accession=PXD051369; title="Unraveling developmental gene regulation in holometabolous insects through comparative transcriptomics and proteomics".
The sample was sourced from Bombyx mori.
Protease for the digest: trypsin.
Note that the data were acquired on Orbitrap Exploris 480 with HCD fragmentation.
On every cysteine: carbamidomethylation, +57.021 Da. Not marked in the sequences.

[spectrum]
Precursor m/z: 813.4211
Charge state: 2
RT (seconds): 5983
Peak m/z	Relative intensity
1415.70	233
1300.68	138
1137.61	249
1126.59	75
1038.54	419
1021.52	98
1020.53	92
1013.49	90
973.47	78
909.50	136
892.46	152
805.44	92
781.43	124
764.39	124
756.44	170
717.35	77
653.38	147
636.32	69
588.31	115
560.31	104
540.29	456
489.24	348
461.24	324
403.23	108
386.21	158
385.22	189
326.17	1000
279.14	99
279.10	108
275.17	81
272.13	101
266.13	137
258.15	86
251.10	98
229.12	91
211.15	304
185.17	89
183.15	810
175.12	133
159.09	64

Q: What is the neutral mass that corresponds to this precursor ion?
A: 1624.828 Da, the result of (m/z minus 1.00728) times 2.

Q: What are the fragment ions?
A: y2 +QK = 275.17, y3 +Q = 403.23, y4 +H = 540.29, y5 +I = 653.38, y6 +Q = 781.43, y7 +Q = 909.50, y8 +E = 1038.54, y9 +V = 1137.61, y10 +Y = 1300.68, y11 +D = 1415.70, b2 +PL = 211.15, b3 +D = 326.17, b4 +Y = 489.24, b5 +V = 588.31, b6 +E = 717.35, b8 +QQ = 973.47, y2-NH3 = 258.15, y7-NH3 = 892.46, y8-H2O = 1020.53, y8-NH3 = 1021.52, a2 = 183.15, a4 = 461.24, a5 = 560.31, int(LD) = 229.12, int(DY-CO) = 251.10, int(HQ) = 266.13, int(DY) = 279.10

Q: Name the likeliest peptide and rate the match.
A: PLDYVEQQIHQQK, 99%